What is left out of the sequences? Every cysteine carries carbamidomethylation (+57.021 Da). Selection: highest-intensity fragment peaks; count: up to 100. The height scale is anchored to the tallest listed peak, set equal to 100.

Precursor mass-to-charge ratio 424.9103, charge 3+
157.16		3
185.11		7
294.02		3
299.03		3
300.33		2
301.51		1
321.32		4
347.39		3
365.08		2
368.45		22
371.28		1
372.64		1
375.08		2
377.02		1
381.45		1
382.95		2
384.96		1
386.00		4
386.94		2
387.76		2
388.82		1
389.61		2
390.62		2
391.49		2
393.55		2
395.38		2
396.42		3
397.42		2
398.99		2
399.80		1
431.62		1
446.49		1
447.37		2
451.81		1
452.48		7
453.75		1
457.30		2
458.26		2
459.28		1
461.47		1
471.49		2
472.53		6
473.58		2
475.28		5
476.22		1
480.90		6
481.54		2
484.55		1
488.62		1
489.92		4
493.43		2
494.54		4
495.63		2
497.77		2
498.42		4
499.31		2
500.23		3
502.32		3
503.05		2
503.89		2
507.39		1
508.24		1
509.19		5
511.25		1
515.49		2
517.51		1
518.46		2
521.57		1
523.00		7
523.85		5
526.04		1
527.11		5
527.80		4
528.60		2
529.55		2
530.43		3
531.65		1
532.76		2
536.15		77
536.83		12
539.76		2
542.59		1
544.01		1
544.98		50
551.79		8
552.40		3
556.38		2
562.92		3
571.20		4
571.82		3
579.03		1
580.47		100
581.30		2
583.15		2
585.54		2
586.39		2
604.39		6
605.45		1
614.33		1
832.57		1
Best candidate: IAQKDIEQSIK
P(correct): 0.99
Modified residues: none
Error: +0.4 ppm
Explained intensity: 53%
Protein: Annexin A4 (ANXA4, P13214)
Position in protein: 215-225
Neutral mass: 1271.709 Da
Peak annotations: 475.28 = y(4); 604.39 = y(5) +E; 480.90 = y(8)^2 +KDI; 544.98 = y(9)^2 +Q; 580.47 = y(10)^2 +A; 185.11 = b(2) +IA; 556.38 = b(5) +QKD; 457.30 = y(4)-18; 458.26 = y(4)-17; 536.15 = y(9)-18^2 or y(9)-17^2; 476.22 = y(4) M+1; 605.45 = y(5) M+1

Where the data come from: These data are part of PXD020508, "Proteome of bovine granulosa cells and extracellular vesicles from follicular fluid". The sample was obtained from Bos taurus. Proteins were subjected to digestion with trypsin. Instrument = LTQ Orbitrap Velos. The fragment scans are low resolution (about ±0.5 m/z).